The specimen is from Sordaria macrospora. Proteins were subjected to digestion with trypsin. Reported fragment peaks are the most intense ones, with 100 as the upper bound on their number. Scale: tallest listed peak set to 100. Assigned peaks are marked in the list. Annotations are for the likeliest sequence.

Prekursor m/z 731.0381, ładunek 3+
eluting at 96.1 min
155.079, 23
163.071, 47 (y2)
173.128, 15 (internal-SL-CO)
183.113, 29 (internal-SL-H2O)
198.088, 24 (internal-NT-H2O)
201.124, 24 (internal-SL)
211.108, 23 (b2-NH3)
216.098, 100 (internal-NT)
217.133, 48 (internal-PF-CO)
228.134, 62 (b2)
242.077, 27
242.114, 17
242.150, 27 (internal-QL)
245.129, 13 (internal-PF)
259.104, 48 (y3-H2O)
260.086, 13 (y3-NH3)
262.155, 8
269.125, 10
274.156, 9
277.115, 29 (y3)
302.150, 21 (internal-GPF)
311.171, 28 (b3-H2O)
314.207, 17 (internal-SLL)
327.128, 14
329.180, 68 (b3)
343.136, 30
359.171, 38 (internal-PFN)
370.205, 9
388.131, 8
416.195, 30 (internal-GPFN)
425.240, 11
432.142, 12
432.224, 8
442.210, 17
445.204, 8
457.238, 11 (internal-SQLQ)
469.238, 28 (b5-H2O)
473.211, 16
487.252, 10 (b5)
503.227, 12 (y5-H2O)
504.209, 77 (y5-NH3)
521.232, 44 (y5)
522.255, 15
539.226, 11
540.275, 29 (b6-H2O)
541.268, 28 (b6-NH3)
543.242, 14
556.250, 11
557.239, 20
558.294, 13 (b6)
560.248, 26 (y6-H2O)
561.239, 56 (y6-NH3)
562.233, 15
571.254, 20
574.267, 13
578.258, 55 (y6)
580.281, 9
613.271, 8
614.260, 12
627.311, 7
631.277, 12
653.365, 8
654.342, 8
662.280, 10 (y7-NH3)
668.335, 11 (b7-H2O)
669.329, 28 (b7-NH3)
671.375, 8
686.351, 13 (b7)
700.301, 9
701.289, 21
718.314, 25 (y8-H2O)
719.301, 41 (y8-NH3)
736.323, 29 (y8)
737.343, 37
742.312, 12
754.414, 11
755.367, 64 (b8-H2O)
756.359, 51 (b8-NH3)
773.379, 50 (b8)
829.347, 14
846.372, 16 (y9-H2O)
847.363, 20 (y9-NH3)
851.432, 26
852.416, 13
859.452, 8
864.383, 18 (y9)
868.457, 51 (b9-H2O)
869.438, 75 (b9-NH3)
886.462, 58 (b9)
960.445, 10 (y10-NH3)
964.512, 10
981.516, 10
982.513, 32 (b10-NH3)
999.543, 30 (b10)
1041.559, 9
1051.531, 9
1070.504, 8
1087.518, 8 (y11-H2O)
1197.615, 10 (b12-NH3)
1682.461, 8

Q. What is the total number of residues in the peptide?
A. Number of residues: 22.

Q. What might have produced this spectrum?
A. {"LNTSAAQSLLSQLQGTGPFNGS": "firm, 99%"}